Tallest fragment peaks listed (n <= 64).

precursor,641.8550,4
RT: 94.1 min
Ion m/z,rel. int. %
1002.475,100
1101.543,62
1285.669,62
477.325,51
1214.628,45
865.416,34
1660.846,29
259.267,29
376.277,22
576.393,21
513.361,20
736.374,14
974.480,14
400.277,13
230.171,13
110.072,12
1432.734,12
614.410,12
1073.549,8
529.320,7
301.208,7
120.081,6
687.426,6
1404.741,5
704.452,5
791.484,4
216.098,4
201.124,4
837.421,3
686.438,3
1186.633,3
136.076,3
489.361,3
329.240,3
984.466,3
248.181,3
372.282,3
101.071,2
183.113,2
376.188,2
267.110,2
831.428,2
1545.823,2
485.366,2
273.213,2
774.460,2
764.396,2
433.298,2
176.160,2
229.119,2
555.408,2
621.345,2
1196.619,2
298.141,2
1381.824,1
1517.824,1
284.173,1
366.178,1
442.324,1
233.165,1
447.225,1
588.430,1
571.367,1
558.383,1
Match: [TMT6plex]-VYEDEHVLAFLDISQVTK[TMT6plex], 99%
Modified residues: a TMT 6/10/11-plex tag on the N-terminus and a TMT 6/10/11-plex tag on K18; Formula: C112[13C]8H188N24[15N]2O35; Monoisotopic mass: 2563.3940 Da; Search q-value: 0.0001; Taxon: Bacillus subtilis; Observed mass: 2563.391 Da
Peak identities:
1002.475 → b6
1101.543 → b7
1285.669 → b9
477.325 → y2
1214.628 → b8
865.416 → b5
1660.846 → b12
376.277 → y1
576.393 → y3
736.374 → b4
974.480 → a6
230.171 → whole tag
110.072 → H immonium
1432.734 → b10
1073.549 → a7
120.081 → F immonium
687.426 → y4-NH3
1404.741 → a10
704.452 → y4
791.484 → y5
216.098 → int. SQ
201.124 → int. IS
837.421 → a5
686.438 → y4-H2O
1186.633 → a8
136.076 → Y immonium
329.240 → b1
984.466 → b6-H2O
101.071 → Q immonium
183.113 → int. IS-H2O
376.188 → int. FLD
267.110 → int. EH
1545.823 → b11
774.460 → y5-NH3
229.119 → int. LD
621.345 → b3
1196.619 → b8-H2O
1517.824 → a11
366.178 → int. EHV
447.225 → int. AFLD
558.383 → y3-H2O

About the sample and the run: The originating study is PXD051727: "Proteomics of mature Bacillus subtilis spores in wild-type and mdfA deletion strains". In terms of species, the sample is from Bacillus subtilis PY79. The sample: strain: PY79; material: mature spores; extract: high pH reversed-phase peptide fraction; fraction: 4. Cleavage enzyme: trypsin. Run on Orbitrap Fusion.